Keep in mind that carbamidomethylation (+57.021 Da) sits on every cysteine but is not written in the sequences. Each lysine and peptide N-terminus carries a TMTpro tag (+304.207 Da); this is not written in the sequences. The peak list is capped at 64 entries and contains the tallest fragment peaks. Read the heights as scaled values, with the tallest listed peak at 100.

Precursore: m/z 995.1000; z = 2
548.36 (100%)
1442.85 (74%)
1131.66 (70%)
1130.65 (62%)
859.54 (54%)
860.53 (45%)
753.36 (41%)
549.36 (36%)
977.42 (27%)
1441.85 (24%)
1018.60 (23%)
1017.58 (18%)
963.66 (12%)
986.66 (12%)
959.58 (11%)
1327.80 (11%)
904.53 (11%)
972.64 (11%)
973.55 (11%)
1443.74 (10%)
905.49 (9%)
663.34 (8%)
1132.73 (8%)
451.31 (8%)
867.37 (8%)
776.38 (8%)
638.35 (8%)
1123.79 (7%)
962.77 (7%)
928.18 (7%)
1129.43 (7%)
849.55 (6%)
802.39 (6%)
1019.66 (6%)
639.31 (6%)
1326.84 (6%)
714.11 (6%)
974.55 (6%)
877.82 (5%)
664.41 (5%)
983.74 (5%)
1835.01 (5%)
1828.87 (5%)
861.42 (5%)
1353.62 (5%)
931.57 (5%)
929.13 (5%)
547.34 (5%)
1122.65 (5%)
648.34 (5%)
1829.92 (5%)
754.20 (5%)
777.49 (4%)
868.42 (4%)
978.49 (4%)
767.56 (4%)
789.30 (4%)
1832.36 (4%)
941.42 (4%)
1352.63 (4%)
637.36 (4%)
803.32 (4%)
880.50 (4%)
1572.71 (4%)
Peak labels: y1 +K at 451.31 | y2 +P at 548.36 | y3 +D at 663.34 | y5 +PV at 859.54 | y6 +L at 972.64 | b3 +ETL at 648.34 | b4 +Q at 776.38 | b5 +Q at 904.53 | b6 +L at 1017.58 | b7 +L at 1130.65 | b9 +PV at 1326.84 | b10 +D at 1441.85 | y2+i at 549.36 | b4+i at 777.49
Candidates:
1) ETLQQLLPVDPK | near certain, 98%
Elemental formula: C78[13C]14H155N17[15N]4O26
Monoisotopic mass: 1988.1803 Da
Precursor error: +2.6 ppm
Explained intensity: 39%
Bonds covered: 8 of 11
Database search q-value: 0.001
Observed mass: 1988.185 Da
Order not fixed by the main ion series: E1-L3, P8-V9

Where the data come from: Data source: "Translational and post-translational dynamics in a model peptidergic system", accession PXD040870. Sample organism: Rattus norvegicus. Sample conditions: strain: Sprague Dawley; material: supraoptic nucleus (neuronal cell bodies); group: treatments mixed within TMT plex: control and 48 h water deprivation; fraction: 13. The peptides result from digestion with trypsin. Fragmentation was carried out by CID, with Orbitrap Fusion Lumos as the instrument. Expect fragment mass errors of up to 0.5 m/z.